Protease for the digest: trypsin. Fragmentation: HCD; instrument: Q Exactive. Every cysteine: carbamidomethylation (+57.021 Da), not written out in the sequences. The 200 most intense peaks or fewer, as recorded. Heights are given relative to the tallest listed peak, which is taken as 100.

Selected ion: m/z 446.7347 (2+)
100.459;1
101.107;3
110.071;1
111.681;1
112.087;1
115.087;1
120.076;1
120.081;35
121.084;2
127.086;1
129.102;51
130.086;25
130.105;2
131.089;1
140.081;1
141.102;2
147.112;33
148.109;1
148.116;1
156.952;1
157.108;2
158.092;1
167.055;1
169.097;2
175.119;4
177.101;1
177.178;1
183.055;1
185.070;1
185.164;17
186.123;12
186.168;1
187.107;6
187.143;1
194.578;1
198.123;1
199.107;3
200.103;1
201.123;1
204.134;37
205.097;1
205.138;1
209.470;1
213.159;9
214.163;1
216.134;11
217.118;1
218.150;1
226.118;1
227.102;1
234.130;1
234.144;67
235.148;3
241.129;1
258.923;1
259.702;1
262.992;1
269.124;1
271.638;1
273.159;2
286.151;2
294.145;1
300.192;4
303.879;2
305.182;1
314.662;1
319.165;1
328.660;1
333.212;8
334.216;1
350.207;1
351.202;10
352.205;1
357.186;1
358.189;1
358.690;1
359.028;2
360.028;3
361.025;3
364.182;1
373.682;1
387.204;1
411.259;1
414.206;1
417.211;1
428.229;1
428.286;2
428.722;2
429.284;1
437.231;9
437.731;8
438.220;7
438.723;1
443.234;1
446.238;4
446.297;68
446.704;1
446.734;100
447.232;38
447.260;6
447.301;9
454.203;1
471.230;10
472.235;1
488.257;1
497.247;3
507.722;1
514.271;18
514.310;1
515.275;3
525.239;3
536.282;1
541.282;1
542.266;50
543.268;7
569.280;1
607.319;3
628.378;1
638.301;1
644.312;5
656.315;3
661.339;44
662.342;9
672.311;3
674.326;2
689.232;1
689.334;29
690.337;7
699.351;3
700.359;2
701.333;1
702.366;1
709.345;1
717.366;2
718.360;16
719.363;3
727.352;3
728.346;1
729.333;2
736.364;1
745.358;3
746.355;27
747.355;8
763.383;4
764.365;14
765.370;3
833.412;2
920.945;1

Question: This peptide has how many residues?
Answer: 9 residues in total.

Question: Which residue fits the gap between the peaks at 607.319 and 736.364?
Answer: The spacing comes out at 129.045. That corresponds to glutamate (E), residue mass 129.043.

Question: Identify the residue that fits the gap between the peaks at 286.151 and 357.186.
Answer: Measured gap 71.035 versus residue mass 71.037: a match to alanine (A).

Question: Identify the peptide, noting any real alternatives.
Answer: REAGGAFGK
Match confidence: near certain

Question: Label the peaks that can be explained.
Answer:
ion	m/z
y1	147.112
y2	204.134
y3	351.202
y6	536.282
y7	607.319
y8	736.364
b2	286.151
b3	357.186
b4	414.206
b5	471.230
b6	542.266
b6^2+	271.638
b7	689.334
b8	746.355
b8^2+	373.682
y1-18	129.102
y1-17	130.086
y2-18	186.123
y2-17	187.107
b2-17	269.124
b5-17	454.203
b6-17	525.239
b7-17	672.311
b8-18	728.346
b8-17	729.333
a5	443.234
a6	514.271
a7	661.339
a8	718.360
precursor-17^2+	438.220
precursor^2+	446.734
int. FG-28	177.101
int. FG	205.097
Imm-K	101.107
Imm-R-17	112.087
Imm-F	120.081
Imm-F 13C	121.084
y1-18 13C	130.105
y1-17 13C	131.089
y1 13C	148.116
y2 13C	205.138
y3 13C	352.205
precursor-17^2+ 13C	438.723
precursor^2+ 13C	447.232
b5 13C	472.235
a6 13C	515.275
b6 13C	543.268
a7 13C	662.342
b7 13C	690.337
a8 13C	719.363
b8 13C	747.355

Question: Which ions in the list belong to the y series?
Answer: y1, y2, y3, y6, y7 and y8.

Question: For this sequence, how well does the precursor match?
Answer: We calculate m/z 446.7354, so the error is -1.6 ppm.

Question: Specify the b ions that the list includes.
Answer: b2, b3, b4, b5, b6, b7 and b8.